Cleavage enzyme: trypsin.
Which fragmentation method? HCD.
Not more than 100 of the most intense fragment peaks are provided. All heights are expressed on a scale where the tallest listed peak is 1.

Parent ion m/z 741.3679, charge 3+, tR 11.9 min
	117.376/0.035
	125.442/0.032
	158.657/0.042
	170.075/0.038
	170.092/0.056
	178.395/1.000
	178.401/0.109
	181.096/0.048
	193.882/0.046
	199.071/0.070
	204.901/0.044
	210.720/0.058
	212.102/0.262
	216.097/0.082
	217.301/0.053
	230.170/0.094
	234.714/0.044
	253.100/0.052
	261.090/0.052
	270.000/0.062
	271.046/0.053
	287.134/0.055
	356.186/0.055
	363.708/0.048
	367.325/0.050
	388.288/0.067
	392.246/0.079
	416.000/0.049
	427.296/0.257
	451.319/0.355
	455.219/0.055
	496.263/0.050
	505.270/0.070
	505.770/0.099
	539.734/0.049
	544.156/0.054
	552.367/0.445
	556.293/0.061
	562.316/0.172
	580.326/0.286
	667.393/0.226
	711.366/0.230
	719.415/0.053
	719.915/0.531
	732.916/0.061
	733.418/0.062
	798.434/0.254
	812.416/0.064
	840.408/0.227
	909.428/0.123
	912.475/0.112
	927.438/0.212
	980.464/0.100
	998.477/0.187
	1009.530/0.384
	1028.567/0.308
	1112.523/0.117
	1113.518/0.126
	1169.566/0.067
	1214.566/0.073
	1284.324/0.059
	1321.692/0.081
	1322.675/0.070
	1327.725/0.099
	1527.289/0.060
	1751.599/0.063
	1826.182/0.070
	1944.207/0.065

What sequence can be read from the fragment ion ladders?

The precursor ion at m/z 741.3679 carries charge 3+, so its neutral mass is 2221.082 Da.

Starting from water plus a proton (19.018), the y series reads from the C-terminus:
y1 451.319: +432.301 = K(+304.21)
y2 552.367: +101.048 = T
y3 667.393: +115.026 = D
y4 798.434: +131.041 = M
y5 912.475: +114.041 = N
y6 1009.530: +97.055 = P
The whole peptide (MH+) lies 1212.56 above the last y ion, matching a stretch that the mass alone does not identify

b series (read from the N-terminus; start 1.007, a proton):
b1 392.246: +391.239 = S with the terminal +304.21
b3 580.326: +188.080 = a gap that may be G + M, or S + T (this step gives no order)
b4 711.366: +131.040 = M
b5 840.408: +129.042 = E
b6 927.438: +87.030 = S
b7 998.477: +71.039 = A
b8 1112.523: +114.046 = N

Across the two ladders, b 1112.523 to the complement of y 1009.530: 101.04 = T

So far the sequence reads [TMTpro]-S[188.080 Da]MESANTPNMDTK[TMTpro], with masses in place of the unread parts.

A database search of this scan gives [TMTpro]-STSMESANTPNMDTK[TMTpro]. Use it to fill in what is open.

188.080: TS, 188.080 by calculation
The whole peptide comes to 2221.085 Da, against 2221.082 measured.

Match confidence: confident
Ion assignments: 212.102 = PN internal; 216.097 = NT internal; 261.090 = ME internal; 287.134 = ANT internal; 392.246 = b1; 451.319 = y1; 496.263 = y6-18^2; 505.270 = y6^2; 552.367 = y2; 562.316 = b3-18; 580.326 = b3; 667.393 = y3; 711.366 = b4; 798.434 = y4; 812.416 = a5; 840.408 = b5; 909.428 = b6-18; 912.475 = y5; 927.438 = b6; 980.464 = b7-18; 998.477 = b7; 1009.530 = y6; 1112.523 = b8; 1113.518 = b8 isotope